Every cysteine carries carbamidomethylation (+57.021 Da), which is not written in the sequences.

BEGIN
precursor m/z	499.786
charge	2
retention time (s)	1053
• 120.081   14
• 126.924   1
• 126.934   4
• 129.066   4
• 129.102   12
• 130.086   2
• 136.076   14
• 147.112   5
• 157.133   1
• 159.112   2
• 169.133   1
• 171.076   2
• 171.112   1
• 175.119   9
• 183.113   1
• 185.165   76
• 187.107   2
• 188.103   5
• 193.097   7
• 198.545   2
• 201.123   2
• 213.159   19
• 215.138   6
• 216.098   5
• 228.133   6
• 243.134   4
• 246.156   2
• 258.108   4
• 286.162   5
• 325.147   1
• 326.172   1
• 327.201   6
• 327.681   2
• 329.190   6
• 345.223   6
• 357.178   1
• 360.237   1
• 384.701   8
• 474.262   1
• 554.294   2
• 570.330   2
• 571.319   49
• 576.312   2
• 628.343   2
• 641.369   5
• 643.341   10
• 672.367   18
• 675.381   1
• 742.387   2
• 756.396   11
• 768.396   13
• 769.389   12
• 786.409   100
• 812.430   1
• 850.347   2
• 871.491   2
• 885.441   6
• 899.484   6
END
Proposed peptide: VINTPEVAR, 99%
Modified residues: none
Chemical formula: C43H75N13O14
Monoisotopic mass: 997.5556 Da
Bond coverage: 8 of 8
Measured neutral mass: 997.557 Da
Order not fixed by the main ion series: none
Assignments: 171.112 int VA; 175.119 y1; 185.165 a2; 188.103 int NT-28; 213.159 b2; 216.098 int NT; 228.133 int IN; 246.156 y2; 286.162 y5^2+; 326.172 int PEV; 327.201 b3; 327.681 y6-18^2+; 345.223 y3; 384.701 y7-18^2+; 474.262 y4; 554.294 y5-17; 571.319 y5; 672.367 y6; 768.396 y7-18; 769.389 y7-17; 786.409 y7; 899.484 y8

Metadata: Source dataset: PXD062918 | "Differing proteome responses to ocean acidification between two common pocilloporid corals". organism=Stylophora pistillata. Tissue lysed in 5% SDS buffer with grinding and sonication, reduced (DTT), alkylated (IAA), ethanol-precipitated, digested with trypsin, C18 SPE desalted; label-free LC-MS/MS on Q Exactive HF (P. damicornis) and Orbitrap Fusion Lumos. The sample: material: whole body tissue; treatment: seawater pCO2 ~940 ppm; time: 62 days; medium: seawater at 28 C; method: Q Exactive HF, label-free. enzyme=trypsin. Fragmentation mode: HCD.